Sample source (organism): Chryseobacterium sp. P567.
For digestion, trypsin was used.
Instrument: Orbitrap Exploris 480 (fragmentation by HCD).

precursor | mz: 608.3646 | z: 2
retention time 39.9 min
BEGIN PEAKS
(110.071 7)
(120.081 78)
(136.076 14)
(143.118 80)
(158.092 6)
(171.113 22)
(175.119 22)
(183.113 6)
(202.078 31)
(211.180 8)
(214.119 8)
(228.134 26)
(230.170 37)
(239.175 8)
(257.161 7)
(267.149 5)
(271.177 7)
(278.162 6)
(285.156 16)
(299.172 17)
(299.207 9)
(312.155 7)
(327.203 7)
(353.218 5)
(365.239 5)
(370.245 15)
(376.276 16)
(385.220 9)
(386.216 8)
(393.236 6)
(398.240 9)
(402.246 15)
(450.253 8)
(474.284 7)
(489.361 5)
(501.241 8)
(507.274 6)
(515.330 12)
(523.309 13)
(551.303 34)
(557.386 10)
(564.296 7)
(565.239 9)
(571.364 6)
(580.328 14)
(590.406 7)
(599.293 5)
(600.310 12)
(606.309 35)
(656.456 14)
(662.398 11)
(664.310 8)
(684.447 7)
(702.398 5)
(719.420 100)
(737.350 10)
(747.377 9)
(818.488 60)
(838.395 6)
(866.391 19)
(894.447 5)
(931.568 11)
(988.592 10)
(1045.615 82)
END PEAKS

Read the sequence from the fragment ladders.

Precursor m/z 608.3646 at 2+ works out to 1214.715 Da neutral mass.

y series, read from the C-terminus, beginning at water plus a proton (19.018):
y1 175.119: +156.101 = R
y(n) 402.246: +227.127 = a gap, perhaps A + R, or L/I + N, or Q + V
y(n) 515.330: +113.084 = L/I
y(n) 662.398: +147.068 = F
y(n) 719.420: +57.022 = G
y(n) 818.488: +99.068 = V
y(n) 931.568: +113.080 = L/I
y(n) 988.592: +57.024 = G
y(n) 1045.615: +57.023 = G
The gap from the last y ion to the whole peptide (MH+) is 170.11, which corresponds to a gap, perhaps A + V, or G + L/I

b series read N-terminus first; origin at a proton (1.007):
b2 171.113: +170.106 = a gap, perhaps A + V, or G + L/I
b3 228.134: +57.021 = G
b4 285.156: +57.022 = G
b5 398.240: +113.084 = L/I

Sequence with mass gaps: [170.106 Da]GGLVGFL[227.127 Da]R. I and L are not distinguished.

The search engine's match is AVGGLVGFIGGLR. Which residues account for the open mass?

170.106 = AV (calculated 170.106)
227.127 = GGL (calculated 227.127)
Peptide mass: 1214.714 Da (calculated).

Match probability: 99%
Peaks accounted for:
y1	175.119
y4	402.246
y5	515.330
y6	662.398
y7	719.420
y8	818.488
y9	931.568
y10	988.592
y11	1045.615
y11^2	523.309
b2	171.113
b3	228.134
b4	285.156
b5	398.240
y1-NH3	158.092
y2-NH3	271.177
y4-NH3	385.220
y7-NH3	702.398
a2	143.118
a4	257.161
a5	370.245
int. VGG	214.119
int. VGGL	327.203
Imm-F	120.081